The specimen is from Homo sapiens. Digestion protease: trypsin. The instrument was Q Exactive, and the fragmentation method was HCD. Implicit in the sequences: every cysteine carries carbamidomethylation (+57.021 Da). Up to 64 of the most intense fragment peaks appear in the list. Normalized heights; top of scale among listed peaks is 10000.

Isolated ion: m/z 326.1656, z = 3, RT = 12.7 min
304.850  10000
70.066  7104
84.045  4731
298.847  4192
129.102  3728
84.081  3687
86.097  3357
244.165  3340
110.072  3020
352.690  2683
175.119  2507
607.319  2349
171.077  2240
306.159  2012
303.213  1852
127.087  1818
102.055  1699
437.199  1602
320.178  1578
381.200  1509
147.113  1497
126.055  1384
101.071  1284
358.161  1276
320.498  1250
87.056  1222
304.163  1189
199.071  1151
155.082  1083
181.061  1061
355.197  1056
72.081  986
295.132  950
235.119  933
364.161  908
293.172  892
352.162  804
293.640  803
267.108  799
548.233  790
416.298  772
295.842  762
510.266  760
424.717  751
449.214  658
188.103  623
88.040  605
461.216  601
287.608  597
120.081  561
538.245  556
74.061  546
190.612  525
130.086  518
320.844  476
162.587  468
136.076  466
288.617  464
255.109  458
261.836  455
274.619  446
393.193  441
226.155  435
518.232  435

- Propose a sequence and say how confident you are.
  QSGPPHEPK
Probability: 99%

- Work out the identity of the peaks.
  70.066  imm P
74.061  y1++
84.045  imm E-H2O
84.081  imm K-NH3
101.071  a1
102.055  imm E
110.072  imm H
129.102  y1-H2O
130.086  y1-NH3
147.113  y1
188.103  a2
199.071  b2-NH3
226.155  y2-H2O
244.165  y2
255.109  b3-H2O
293.640  b6-H2O++
304.163  y5++
352.162  b4-H2O
352.690  y6++
355.197  y3-H2O
358.161  b7-H2O++
364.161  int(PHE)
381.200  y7++
424.717  y8++
449.214  b5-H2O
461.216  int(PPHE)
510.266  y4
607.319  y5